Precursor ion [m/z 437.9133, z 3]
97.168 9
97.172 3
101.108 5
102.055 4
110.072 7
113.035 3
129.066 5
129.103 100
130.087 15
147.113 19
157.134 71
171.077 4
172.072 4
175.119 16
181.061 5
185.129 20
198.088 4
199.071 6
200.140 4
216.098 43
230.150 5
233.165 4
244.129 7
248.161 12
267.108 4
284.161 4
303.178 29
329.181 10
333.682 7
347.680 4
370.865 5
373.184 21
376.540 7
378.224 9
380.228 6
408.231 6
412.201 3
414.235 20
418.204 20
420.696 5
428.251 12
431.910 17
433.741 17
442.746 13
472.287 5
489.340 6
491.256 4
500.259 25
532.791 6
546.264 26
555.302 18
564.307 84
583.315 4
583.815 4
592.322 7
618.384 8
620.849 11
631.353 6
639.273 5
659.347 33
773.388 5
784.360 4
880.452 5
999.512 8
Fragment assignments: 101.11 -> imm(K); 102.06 -> imm(E); 110.07 -> imm(H); 129.10 -> y1-H2O; 130.09 -> y1-NH3; 147.11 -> y1; 157.13 -> a2; 185.13 -> b2; 230.15 -> y2-H2O; 244.13 -> KD internal; 248.16 -> y2; 267.11 -> EH internal; 347.68 -> b6²⁺; 376.54 -> y9³⁺; 378.22 -> y6²⁺; 412.20 -> b7²⁺; 414.24 -> y10³⁺; 428.25 -> b4; 431.91 -> precursor-H2O³⁺; 433.74 -> y7-H2O²⁺; 442.75 -> y7²⁺; 489.34 -> y4; 491.26 -> y8-H2O²⁺; 500.26 -> y8²⁺; 532.79 -> b9²⁺; 555.30 -> y9-H2O²⁺; 564.31 -> y9²⁺; 583.32 -> b10²⁺; 583.82 -> b10²⁺ iso1; 618.38 -> y5; 620.85 -> y10²⁺; 999.51 -> y8
Peptide call: ALKDEHEKITK - 99%
Chemical formula: C57H98N16O19
Mass error: -1.0 ppm
Stretches of unproven order: K8-I9
Likely also present: TNLQDQR (2+, m/z 437.72): 175.12 -> y1; 216.10 -> b2; 303.18 -> y2; 329.18 -> b3; 418.20 -> y3; 546.26 -> y4; 659.35 -> y5; 773.39 -> y6

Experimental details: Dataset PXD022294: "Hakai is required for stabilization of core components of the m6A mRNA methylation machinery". Species: Drosophila melanogaster. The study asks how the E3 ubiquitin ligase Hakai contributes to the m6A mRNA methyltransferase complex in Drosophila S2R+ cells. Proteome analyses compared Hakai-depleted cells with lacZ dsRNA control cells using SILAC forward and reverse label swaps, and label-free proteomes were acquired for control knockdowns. Conditions of this sample: strain: S2R+; material: cells; genotype: control knockdown (lacZ dsRNA). The digest was prepared with trypsin. Mass spectrometer Q Exactive Plus, fragmentation HCD.